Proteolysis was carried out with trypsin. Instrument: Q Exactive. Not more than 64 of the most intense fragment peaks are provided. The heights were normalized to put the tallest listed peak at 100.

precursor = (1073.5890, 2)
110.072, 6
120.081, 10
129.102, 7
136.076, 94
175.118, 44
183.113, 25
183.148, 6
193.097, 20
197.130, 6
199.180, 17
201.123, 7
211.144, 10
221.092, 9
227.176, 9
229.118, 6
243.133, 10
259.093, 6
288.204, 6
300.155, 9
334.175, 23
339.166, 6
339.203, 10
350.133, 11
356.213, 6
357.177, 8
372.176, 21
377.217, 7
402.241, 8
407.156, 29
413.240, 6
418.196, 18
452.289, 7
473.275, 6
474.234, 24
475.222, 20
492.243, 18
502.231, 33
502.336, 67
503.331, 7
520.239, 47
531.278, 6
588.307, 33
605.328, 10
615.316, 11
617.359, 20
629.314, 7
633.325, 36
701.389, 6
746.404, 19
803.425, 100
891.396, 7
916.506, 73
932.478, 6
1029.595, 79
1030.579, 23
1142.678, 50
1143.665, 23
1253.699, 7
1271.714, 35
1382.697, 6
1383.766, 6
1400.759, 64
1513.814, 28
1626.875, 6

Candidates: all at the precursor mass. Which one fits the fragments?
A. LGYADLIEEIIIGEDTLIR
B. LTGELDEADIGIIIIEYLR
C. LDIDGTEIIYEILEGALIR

Answer: A, LGYADLIEEIIIGEDTLIR.

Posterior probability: 99%
Peak labels: 136.076 -> imm(Y), 175.118 -> y(1), 193.097 -> internal-GY-CO, 199.180 -> internal-LI-CO, 201.123 -> internal-DL-CO, 221.092 -> internal-GY, 227.176 -> internal-LI, 229.118 -> internal-DL, 243.133 -> internal-IE, 259.093 -> internal-EE, 288.204 -> y(2), 300.155 -> internal-ADL, 334.175 -> b(3), 350.133 -> internal-YAD, 372.176 -> internal-IEE, 407.156 -> internal-GYAD, 413.240 -> internal-ADLI, 492.243 -> a(5), 502.231 -> b(5)-H2O, 502.336 -> y(4), 520.239 -> b(5), 605.328 -> a(6), 615.316 -> b(6)-H2O, 617.359 -> y(5), 633.325 -> b(6), 746.404 -> b(7), 803.425 -> y(7), 916.506 -> y(8), 1029.595 -> y(9), 1142.678 -> y(10), 1253.699 -> y(11)-H2O, 1271.714 -> y(11), 1400.759 -> b(13)